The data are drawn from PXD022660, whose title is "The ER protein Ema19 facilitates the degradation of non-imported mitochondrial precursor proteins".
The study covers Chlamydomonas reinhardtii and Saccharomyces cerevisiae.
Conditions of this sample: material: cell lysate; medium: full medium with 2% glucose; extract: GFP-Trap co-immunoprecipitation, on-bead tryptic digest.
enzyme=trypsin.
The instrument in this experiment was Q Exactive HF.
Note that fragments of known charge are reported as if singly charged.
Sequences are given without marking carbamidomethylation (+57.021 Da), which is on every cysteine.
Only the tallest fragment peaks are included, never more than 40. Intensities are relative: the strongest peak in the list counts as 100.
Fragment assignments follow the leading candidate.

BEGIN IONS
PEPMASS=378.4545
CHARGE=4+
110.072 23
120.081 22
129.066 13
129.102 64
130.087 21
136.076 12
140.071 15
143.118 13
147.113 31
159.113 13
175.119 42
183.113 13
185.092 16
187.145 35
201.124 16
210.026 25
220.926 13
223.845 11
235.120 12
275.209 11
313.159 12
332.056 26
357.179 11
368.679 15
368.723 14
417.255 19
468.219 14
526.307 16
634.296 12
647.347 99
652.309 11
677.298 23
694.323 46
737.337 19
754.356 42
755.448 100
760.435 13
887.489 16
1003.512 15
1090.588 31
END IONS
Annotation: 110.07 [imm. H] | 159.11 [a2] | 175.12 [y1] | 417.26 [y3] | 647.35 [y5] | 760.44 [y6] | 1090.59 [y10]
Hits:
1. VSPHASTAITENKR, 90%
Theoretical neutral mass: 1509.7900 Da
Matched intensity: 25%
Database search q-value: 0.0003
Species: Saccharomyces cerevisiae
Measured neutral mass: 1509.789 Da
Order not shown by the fragments: V1-H4, A5-A8, T10-E11, N12-K13